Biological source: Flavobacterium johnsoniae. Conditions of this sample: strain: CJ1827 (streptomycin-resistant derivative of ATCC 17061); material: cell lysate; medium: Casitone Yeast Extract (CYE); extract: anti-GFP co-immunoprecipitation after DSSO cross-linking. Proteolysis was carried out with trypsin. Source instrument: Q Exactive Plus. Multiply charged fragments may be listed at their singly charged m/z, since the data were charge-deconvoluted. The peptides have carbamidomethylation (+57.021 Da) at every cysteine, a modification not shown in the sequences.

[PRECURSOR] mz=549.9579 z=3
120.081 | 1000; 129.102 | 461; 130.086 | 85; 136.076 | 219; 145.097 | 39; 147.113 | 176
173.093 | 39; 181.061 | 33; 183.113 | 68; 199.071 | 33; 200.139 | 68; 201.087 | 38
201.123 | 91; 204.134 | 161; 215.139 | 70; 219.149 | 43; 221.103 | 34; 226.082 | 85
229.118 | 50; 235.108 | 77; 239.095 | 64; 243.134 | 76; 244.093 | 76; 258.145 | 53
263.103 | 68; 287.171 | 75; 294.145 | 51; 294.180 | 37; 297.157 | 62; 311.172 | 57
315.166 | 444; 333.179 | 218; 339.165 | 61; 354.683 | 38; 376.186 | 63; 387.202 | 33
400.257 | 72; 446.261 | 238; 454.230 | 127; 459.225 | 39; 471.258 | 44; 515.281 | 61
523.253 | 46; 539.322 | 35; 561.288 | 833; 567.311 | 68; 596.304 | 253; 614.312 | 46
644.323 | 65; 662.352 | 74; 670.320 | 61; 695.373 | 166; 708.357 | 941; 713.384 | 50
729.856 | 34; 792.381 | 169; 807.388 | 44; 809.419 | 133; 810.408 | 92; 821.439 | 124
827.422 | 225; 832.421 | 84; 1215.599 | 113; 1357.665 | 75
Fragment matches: 147.113 = y1 +K | 204.134 = y2 +G | 333.179 = y3 +T[Formyl] | 446.261 = y4 +I | 561.288 = y5 +D | 708.357 = y6 +F | 354.683 = y6^2 | 821.439 = y7 +I | 244.093 = b2 +EN | 614.312 = b5 +IKE | 713.384 = b6 +V | 827.422 = b7 +N | 129.102 = y1-H2O | 130.086 = y1-NH3 | 315.166 = y3-H2O | 226.082 = b2-H2O | 339.165 = b3-H2O | 596.304 = b5-H2O | 695.373 = b6-H2O | 809.419 = b7-H2O | 201.123 = internal EV-CO | 215.139 = internal IT[Formyl]-CO | 229.118 = internal EV | 235.108 = internal FD-CO | 243.134 = internal IT[Formyl] | 258.145 = internal KE | 263.103 = internal FD | 376.186 = internal IFD | 471.258 = internal KEVN | 120.081 = immonium F
Best hit: ENIKEVNIFDIT[Formyl]GK
Confidence: 90%
Other candidates: n/a
Chemical formula: C73H118N18O25; Calculated monoisotopic mass: 1646.8516 Da; Matched intensity: 74%; Cleavages seen: 10 of 13; Protein: T9SS sorting signal type C domain-containing protein (SAMN05444388_1341, A0A1M5WDX0); Taxon: Flavobacterium johnsoniae; Precursor neutral mass: 1646.852 Da